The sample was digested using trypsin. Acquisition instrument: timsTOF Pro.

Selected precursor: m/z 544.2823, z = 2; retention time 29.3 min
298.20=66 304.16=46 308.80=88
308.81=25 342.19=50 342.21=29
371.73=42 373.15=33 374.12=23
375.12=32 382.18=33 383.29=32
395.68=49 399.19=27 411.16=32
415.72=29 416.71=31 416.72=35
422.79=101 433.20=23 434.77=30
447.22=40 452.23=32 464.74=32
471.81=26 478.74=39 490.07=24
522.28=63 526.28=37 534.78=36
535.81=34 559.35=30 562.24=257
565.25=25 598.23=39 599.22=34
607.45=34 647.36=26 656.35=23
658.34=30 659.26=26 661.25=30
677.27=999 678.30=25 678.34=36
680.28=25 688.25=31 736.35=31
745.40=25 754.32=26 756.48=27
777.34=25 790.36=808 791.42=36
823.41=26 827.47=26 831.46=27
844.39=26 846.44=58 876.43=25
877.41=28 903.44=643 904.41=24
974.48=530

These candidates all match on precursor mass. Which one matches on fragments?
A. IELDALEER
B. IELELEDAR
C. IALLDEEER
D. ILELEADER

Best fit: C

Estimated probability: 0.99
Fragment assignments:
304.16 y2
433.20 y3
562.24 y4
677.27 y5
790.36 y6
395.68 y6^2
903.44 y7
452.23 y7^2
974.48 y8
659.26 y5-H2O
478.74 y8-H2O^2
374.12 internal DEE